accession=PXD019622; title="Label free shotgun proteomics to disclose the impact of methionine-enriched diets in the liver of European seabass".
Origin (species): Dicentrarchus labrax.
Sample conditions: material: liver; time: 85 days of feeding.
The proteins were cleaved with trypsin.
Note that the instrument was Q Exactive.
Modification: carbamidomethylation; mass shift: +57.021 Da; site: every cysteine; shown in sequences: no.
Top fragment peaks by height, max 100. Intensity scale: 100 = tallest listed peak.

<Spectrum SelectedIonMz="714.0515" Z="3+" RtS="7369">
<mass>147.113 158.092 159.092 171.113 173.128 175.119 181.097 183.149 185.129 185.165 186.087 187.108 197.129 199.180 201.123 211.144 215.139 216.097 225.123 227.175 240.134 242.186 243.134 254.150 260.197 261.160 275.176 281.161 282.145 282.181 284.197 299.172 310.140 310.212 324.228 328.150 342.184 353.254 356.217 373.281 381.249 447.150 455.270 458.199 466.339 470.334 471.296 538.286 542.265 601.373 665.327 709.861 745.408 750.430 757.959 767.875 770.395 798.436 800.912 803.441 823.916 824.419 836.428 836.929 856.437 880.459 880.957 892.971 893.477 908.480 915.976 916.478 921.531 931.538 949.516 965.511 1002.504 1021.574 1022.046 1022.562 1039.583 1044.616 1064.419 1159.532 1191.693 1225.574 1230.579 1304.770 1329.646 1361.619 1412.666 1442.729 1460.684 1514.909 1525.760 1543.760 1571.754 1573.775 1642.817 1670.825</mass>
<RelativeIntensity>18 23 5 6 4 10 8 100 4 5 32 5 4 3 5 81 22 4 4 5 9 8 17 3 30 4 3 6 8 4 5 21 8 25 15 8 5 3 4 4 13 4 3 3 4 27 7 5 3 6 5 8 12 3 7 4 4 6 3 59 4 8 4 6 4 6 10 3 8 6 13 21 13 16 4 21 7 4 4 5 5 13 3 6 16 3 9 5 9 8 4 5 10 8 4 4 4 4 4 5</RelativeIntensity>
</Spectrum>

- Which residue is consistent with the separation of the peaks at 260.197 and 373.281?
  Taking the difference yields 113.084, in agreement with leucine or isoleucine (L/I), residue mass 113.084.

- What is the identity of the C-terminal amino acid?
  Lysine, written K.

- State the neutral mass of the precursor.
  (m/z − 1.00728) × 3 = 2139.133 Da.

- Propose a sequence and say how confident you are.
  ELILADRDLVEQGADEILK
Est. probability: 98%
Other contenders: none

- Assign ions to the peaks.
    147.11 y1
  215.14 a2
  225.12 b2-18
  242.19 y2-18
  243.13 b2
  260.20 y2
  356.22 b3
  373.28 y3
  745.41 y7
  800.91 y14^2
  836.43 y15^2
  836.93 y15^2 isotope
  856.44 y8-17
  892.97 y16^2
  908.48 b8-18
  949.52 y17^2
  1002.50 y9
  1021.57 b9-18
  1039.58 b9
Further peaks fit a co-eluting peptide: PLVALLDGRDCTVEMPILK, 3+, precursor 714.06. Ions: b2 211.14, b3 310.21, b4 381.25, y4 470.33, y5 601.37, b15 1670.83